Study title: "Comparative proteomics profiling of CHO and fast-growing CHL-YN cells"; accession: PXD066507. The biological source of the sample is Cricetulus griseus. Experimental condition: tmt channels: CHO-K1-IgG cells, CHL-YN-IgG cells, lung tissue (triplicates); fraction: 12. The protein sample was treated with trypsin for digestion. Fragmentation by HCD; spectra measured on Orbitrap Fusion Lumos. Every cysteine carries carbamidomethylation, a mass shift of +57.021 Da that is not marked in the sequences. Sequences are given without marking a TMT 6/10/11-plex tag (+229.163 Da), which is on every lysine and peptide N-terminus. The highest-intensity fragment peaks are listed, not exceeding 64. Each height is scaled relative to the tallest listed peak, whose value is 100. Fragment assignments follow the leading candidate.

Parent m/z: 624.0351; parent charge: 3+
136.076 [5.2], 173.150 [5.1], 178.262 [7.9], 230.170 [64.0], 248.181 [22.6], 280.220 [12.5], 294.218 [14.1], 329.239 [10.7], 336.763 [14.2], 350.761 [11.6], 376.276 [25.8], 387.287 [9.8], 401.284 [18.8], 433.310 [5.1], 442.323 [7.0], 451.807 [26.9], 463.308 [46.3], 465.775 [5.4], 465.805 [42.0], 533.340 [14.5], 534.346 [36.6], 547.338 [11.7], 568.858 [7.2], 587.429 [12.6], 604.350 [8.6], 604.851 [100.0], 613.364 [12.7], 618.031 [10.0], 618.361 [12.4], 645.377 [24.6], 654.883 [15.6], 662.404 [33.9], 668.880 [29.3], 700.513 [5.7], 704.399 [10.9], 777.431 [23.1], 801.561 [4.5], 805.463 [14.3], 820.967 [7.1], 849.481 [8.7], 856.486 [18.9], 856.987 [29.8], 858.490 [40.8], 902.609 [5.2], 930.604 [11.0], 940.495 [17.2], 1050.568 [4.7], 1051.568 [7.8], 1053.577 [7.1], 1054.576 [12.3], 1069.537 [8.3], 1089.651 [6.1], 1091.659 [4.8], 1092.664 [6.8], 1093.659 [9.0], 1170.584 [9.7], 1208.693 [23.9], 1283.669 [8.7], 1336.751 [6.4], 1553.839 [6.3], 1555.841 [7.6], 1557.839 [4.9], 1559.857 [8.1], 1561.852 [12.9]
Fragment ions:
376.28,y1
463.31,y2
534.35,y3
662.40,y4
777.43,y5
940.50,y6
1069.54,y7
1170.58,y8
1283.67,y9
587.43,b1
294.22,b1 2+
700.51,b2
350.76,b2 2+
801.56,b3
401.28,b3 2+
930.60,b4
465.81,b4 2+
1093.66,b5
547.34,b5 2+
1208.69,b6
604.85,b6 2+
1336.75,b7
668.88,b7 2+
704.40,b8 2+
645.38,y4-NH3
902.61,a4
618.03,precursor-H2O 3+
618.36,precursor-NH3 3+
136.08,Y immonium
230.17,tag ion
Ranked matches:
#1 KLTEYDQASK (firm, 99%)
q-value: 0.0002; Neutral mass: 1869.083 Da